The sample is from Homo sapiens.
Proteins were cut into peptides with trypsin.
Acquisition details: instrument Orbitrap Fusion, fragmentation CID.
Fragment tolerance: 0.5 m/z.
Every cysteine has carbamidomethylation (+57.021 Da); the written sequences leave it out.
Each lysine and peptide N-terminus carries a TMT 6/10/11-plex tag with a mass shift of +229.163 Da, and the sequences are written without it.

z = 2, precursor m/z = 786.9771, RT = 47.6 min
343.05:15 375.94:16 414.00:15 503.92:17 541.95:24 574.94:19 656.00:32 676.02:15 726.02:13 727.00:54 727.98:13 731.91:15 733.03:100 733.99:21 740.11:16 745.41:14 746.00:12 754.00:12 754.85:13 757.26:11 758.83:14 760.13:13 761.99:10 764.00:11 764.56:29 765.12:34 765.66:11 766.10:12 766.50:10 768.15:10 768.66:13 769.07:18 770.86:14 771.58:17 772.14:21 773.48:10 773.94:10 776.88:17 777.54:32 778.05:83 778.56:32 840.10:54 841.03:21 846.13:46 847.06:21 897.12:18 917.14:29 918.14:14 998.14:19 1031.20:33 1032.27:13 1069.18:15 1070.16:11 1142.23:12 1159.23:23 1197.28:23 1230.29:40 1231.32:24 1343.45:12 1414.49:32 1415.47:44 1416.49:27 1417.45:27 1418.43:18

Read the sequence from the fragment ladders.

Precursor m/z = 786.9771, charge = 2+, neutral mass = 1571.940 Da.

y ladder, starting at 19.018 for water plus a proton, read from the C-terminus:
y1 375.94: +356.92 = K(+229.16)
y2 503.92: +127.98 = Q
y3 574.94: +71.02 = A
y4 676.02: +101.08 = T
y5 733.03: +57.01 = G
y6 846.13: +113.10 = L/I
y7 917.14: +71.01 = A
y8 1031.20: +114.06 = N
y9 1159.23: +128.03 = Q
y10 1230.29: +71.06 = A
From: last y ion; to: whole peptide (MH+); difference: 342.66 = L/I with the terminal +229.16

Beginning at a proton (1.007), read the b ions from the N-terminus:
b2 414.00: +412.99 = a mass that would fit A + L/I, or P + S, after taking off the terminal +229.16
b3 541.95: +127.95 = Q
b4 656.00: +114.05 = N
b5 727.00: +71.00 = A
b6 840.10: +113.10 = L/I
b7 897.12: +57.02 = G
b8 998.14: +101.02 = T
b9 1069.18: +71.04 = A
b10 1197.28: +128.10 = Q
Delta (MH+ - H2O - last b): 357.66 = K(+229.16)

LAQNALGTAQK is the matched peptide, and its calculated mass is 1571.940 Da. Telling L from I takes more than these masses.

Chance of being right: 0.99
Matched peaks: 375.94 is y1 | 414.00 is b2 | 503.92 is y2 | 541.95 is b3 | 574.94 is y3 | 656.00 is b4 | 676.02 is y4 | 727.00 is b5 | 727.98 is b5+i | 733.03 is y5 | 733.99 is y5+i | 778.05 is precursor-H2O²⁺ | 840.10 is b6 | 841.03 is b6+i | 846.13 is y6 | 847.06 is y6+i | 897.12 is b7 | 917.14 is y7 | 918.14 is y7+i | 998.14 is b8 | 1031.20 is y8 | 1032.27 is y8+i | 1069.18 is b9 | 1070.16 is b9+i | 1142.23 is y9-NH3 | 1159.23 is y9 | 1197.28 is b10 | 1230.29 is y10 | 1231.32 is y10+i